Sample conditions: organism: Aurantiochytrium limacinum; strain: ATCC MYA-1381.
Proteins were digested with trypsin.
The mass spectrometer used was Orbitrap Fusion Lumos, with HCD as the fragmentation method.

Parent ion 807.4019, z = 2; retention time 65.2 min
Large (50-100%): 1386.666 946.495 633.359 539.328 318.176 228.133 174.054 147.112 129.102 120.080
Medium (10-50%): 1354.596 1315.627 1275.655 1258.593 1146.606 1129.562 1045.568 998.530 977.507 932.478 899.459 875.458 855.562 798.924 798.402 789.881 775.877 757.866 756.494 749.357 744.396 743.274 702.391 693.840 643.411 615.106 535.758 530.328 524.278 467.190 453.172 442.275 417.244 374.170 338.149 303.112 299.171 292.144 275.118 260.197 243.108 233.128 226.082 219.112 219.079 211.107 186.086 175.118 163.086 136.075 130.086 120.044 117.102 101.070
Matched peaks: Imm-F at 120.08; y13 at 1386.67; b2 at 228.13; y1-H2O at 129.10; y1 at 147.11; y12 at 1315.63; y8 at 899.46; y14-NH3++ at 749.36; y14++ at 757.87; b13 at 1354.60; y1-NH3 at 130.09; b2-NH3 at 211.11; y10 at 1129.56; b3 at 299.17; y13++ at 693.84; y2 at 260.20; int(NAG) at 243.11; prec-H2O++ at 798.40; Imm-Q at 101.07; y9 at 998.53
ID: VQAGEMVEFVNAGIK, carrying a sodium ion in place of a proton (+21.982 Da) at an undetermined site
Confidence in the match: fairly high
Runners-up: none